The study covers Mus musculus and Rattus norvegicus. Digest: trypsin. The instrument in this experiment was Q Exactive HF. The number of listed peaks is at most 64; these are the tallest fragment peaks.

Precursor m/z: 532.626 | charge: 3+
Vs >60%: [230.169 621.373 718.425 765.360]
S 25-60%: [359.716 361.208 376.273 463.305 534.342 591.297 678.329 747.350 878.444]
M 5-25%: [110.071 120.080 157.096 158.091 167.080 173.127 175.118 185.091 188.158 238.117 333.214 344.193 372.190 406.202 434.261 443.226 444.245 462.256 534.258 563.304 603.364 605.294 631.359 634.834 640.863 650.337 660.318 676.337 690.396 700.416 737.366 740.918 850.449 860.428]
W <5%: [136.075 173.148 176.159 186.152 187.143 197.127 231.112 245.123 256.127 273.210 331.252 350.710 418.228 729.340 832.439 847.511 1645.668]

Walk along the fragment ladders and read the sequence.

The 3+ precursor at m/z 532.626 corresponds to a neutral mass of 1594.856 Da.

y ladder, read from the C-terminal end, beginning with water plus a proton (19.018):
y1 376.273: +357.255 = K(+229.16)
y2 463.305: +87.032 = S
y3 534.342: +71.037 = A
y4 621.373: +87.031 = S
y5 718.425: +97.052 = P
Remainder from the last y ion to MH+: 877.44 = a gap (residues unknown)

b series read N-terminus first; origin at a proton (1.007):
b1 361.208: +360.201 = M with the terminal +229.16
b2 462.256: +101.048 = T
b3 591.297: +129.041 = E
b4 678.329: +87.032 = S
b5 765.360: +87.031 = S
b6 878.444: +113.084 = L/I

Match = [+229.1629]-MTESSLPSASK[+229.1629], mass (calc.) = 1594.864 Da. Note that the steps do not separate L from I.

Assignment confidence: very high, 99%
Peak annotations: 765.360 = b5+; 230.169 = intact tag; 621.373 = y4+; 718.425 = y5+; 463.305 = y2+; 747.350 = b5-H2O+; 534.342 = y3+; 359.716 = y5++; 878.444 = b6+; 591.297 = b3+; 376.273 = y1+; 678.329 = b4+; 361.208 = b1+; 737.366 = a5+; 462.256 = b2+; 167.080 = internal-PS-H2O; 850.449 = a6+; 157.096 = internal-PS-CO; 333.214 = a1+; 660.318 = b4-H2O+; 860.428 = b6-H2O+; 185.091 = internal-PS; 238.117 = internal-PSA-H2O; 563.304 = a3+; 700.416 = y5-H2O+; 444.245 = b2-H2O+; 650.337 = a4+; 434.261 = a2+; 603.364 = y4-H2O+; 256.127 = internal-PSA; 350.710 = y5-H2O++